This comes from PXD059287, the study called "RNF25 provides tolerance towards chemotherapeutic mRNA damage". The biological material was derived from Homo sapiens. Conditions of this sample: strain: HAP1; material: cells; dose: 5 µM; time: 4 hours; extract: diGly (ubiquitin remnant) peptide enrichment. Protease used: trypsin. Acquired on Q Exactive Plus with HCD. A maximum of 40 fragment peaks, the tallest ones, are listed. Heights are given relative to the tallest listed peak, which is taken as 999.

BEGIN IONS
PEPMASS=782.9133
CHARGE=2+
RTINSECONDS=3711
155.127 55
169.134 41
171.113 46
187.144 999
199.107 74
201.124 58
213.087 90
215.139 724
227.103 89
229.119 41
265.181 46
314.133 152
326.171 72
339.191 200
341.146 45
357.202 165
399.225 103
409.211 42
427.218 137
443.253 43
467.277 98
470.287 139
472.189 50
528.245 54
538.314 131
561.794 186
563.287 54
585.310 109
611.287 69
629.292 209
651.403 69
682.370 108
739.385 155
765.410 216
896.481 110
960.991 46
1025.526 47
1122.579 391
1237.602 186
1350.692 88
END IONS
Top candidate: TLIDPENMLATTNK[Label:2H(4)] - 0.99
Elemental formula: C66H109[2H]4N17O24S
Protein match: Serine/threonine-protein phosphatase 4 regulatory subunit 3B (PPP4R3B, Q5MIZ7)
Taxon: Homo sapiens
Precursor neutral mass: 1563.812 Da
Matched peaks: 187.144 a2 | 199.107 PE-CO internal | 201.124 ID-CO internal | 213.087 DP internal | 215.139 b2 | 227.103 PE internal | 229.119 ID internal | 265.181 y2 | 326.171 IDP internal | 341.146 PEN internal | 443.253 b4 | 467.277 y4 | 472.189 PENM internal | 538.314 y5 | 561.794 y10^2 | 651.403 y6 | 765.410 y7-NH3 | 896.481 y8 | 1025.526 y9 | 1122.579 y10 | 1237.602 y11 | 1350.692 y12